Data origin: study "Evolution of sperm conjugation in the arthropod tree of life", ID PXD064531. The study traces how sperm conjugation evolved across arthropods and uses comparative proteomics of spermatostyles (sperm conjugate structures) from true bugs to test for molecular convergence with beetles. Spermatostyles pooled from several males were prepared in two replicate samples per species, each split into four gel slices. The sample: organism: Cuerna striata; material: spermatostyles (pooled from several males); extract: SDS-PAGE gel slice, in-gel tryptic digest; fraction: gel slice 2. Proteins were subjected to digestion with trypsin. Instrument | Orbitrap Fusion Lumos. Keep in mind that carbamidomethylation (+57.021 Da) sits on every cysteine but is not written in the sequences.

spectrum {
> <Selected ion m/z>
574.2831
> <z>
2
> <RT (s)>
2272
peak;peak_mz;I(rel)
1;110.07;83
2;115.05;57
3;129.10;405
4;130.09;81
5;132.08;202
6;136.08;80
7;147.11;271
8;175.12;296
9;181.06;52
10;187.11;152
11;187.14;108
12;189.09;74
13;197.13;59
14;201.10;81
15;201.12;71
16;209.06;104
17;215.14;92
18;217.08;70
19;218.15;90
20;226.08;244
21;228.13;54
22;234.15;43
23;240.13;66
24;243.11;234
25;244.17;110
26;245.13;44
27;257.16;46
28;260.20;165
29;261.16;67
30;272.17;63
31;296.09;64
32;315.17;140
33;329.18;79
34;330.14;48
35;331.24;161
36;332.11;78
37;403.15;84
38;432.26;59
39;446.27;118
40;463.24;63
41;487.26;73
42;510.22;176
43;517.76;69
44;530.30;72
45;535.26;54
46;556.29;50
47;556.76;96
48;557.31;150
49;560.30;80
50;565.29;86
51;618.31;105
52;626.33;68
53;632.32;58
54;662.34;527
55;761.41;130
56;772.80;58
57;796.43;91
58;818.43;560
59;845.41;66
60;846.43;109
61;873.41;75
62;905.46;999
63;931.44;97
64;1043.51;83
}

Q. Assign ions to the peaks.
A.
- y(1) +K, 147.11
- y(2) +L, 260.20
- y(3) +A, 331.24
- y(4) +D, 446.27
- y(6) +SE, 662.34
- y(7) +V, 761.41
- y(8) +G, 818.43
- y(9) +S, 905.46
- b(2) +NQ, 243.11
- b(3) +S, 330.14
- y(1)-H2O, 129.10
- y(1)-NH3, 130.09
- b(2)-NH3, 226.08
- precursor-H2O(2+), 565.29
- int. VS, 187.11
- int. SE-CO, 189.09
- int. SE, 217.08
- int. SED, 332.11
- int. SEDA, 403.15

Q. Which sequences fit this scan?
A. NQSGVSEDALK
How sure: 0.99
Runners-up: none close

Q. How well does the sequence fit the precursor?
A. Theoretical m/z = 574.2831, thus error = 0.0 ppm.

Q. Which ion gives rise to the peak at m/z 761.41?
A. m/z 761.41 is identified as y(7), representing the last 7 residues (VSEDALK), charge 1+.